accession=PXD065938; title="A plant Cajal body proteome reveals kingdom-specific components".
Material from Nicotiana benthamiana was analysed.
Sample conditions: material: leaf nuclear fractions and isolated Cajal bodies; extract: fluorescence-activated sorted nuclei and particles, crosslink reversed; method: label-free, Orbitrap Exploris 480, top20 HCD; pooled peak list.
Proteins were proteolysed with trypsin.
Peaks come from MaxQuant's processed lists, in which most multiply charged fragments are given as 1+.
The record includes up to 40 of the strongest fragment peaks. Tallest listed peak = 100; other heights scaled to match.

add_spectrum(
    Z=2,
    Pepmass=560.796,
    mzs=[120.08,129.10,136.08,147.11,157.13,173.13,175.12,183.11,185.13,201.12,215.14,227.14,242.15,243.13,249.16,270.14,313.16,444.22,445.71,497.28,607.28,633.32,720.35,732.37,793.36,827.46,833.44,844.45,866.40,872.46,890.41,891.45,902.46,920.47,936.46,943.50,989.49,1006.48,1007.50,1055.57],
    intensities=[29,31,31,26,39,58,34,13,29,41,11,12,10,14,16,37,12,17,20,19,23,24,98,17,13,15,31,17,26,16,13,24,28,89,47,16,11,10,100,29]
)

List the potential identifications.
IAGFSTHLM(ox)K
Posterior probability: 0.99
Lower-ranked matches: none in contention

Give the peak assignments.
- imm F, 120.08
- y_1-H2O, 129.10
- y_1, 147.11
- a_2, 157.13
- b_2, 185.13
- b_3, 242.15
- y_6, 732.37
- y_8-CH4SO, 872.46
- y_8, 936.46
- y_9-CH4SO, 943.50
- y_9-H2O, 989.49
- y_9, 1007.50

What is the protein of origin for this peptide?
40S ribosomal protein S17-like (LOC104219565, A0A1U7VQ77, Nicotiana sylvestris), residues 50 to 59; it is shared, with other genes numbering 7.